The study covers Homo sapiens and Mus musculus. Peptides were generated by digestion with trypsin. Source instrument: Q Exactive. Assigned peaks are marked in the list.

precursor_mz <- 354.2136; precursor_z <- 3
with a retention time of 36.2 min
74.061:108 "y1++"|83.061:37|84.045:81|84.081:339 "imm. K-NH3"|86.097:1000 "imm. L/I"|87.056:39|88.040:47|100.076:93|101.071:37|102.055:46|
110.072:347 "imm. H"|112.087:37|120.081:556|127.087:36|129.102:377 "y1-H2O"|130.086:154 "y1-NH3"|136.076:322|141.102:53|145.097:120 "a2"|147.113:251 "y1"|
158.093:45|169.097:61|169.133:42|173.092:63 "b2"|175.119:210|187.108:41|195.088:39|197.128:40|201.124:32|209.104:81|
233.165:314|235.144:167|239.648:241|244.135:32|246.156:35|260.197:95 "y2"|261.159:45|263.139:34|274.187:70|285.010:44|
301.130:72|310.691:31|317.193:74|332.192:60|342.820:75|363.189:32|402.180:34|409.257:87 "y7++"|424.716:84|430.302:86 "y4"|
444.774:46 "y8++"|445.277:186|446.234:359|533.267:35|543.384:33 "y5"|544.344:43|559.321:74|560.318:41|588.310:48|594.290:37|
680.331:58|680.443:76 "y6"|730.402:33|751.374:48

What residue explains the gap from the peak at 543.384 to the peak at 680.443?
The distance between the peaks is 137.059, which fits the residue mass of histidine (H), 137.059.

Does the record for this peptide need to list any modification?
No, none.

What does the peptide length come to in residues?
Residue count: 10.

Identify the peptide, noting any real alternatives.
- ATAHHLGLLK [99%]